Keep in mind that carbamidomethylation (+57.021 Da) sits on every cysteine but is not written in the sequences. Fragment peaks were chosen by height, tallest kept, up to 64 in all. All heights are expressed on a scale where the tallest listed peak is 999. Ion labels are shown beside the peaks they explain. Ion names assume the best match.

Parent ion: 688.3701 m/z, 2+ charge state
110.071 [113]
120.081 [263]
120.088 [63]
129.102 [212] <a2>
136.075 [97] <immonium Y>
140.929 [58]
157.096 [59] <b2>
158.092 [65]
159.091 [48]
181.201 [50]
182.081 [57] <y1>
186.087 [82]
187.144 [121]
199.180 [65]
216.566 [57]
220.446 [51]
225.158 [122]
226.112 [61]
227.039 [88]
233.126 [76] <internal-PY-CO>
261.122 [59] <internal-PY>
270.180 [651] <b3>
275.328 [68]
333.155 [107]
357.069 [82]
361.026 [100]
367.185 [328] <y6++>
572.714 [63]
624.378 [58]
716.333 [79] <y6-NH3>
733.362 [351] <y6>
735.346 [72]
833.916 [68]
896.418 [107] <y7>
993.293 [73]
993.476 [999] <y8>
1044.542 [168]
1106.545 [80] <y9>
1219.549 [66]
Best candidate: GVIIPYPPSNRY [0.99]
Modifications: none
Formula: C65H98N16O17
Mass error: -2.9 ppm
Cleavages seen: 6 of 11
Species: Homo sapiens
Precursor neutral mass: 1374.726 Da

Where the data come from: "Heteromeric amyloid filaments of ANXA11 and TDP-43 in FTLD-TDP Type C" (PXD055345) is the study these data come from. Sampled organism(s): Homo sapiens. Sample conditions: material: prefrontal cortex, sarkosyl-insoluble filament extract; clinical group: FTLD-TDP type C; extract: sarkosyl-insoluble, chymotrypsin digest; fraction: 5. Proteolysis: chymotrypsin. MS/MS on Q Exactive Plus, fragmentation by HCD.